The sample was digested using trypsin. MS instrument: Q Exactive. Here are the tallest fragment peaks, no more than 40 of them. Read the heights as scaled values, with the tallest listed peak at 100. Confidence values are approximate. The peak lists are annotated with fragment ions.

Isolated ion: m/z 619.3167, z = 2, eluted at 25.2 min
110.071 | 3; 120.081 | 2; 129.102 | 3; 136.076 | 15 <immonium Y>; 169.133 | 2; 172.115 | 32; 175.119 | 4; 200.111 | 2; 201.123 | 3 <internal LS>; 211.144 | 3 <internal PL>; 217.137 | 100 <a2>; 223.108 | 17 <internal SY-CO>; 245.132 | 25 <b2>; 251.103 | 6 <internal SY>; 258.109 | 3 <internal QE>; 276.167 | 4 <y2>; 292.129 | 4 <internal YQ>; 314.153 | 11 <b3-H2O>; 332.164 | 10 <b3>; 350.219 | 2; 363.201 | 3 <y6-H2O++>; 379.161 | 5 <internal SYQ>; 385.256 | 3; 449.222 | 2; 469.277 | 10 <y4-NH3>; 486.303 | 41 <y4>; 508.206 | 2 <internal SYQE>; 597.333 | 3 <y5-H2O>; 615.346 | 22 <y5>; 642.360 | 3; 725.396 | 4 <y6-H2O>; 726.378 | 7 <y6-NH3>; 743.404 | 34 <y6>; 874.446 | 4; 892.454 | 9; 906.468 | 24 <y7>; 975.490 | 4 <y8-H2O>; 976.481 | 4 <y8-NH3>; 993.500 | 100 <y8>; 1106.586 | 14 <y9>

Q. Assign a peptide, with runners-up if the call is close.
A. MLSYQEPLRT
ID confidence: 0.99

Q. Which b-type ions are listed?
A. b2 and b3.